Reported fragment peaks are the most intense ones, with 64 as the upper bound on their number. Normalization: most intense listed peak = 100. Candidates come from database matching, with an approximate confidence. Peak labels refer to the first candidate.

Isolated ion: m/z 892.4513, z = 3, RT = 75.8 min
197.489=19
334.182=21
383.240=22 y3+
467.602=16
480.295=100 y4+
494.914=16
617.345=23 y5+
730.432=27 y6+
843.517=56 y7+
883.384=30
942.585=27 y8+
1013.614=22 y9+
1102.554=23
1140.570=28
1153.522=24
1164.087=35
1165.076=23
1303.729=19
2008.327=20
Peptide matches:
  VSYPAEFHAQTAAEC[+57.0215]AVILHPHVK (high, 90%)
Modified residues: carbamidomethylation on C15
Calculated monoisotopic mass: 2674.3326 Da
Error: -0.2 ppm
Backbone bonds with an ion: 7 of 23
Protein: 2-methylcitrate dehydratase (prpD, A0ABM5LYS3)
Protein positions: 283-306
Residues the ladder does not order: V1-C15, H22-K24

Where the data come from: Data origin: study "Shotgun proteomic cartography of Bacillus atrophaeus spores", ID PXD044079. The biological material was derived from Bacillus atrophaeus ATCC 9372. Proteins were cut into peptides with trypsin. Measured on Q Exactive HF.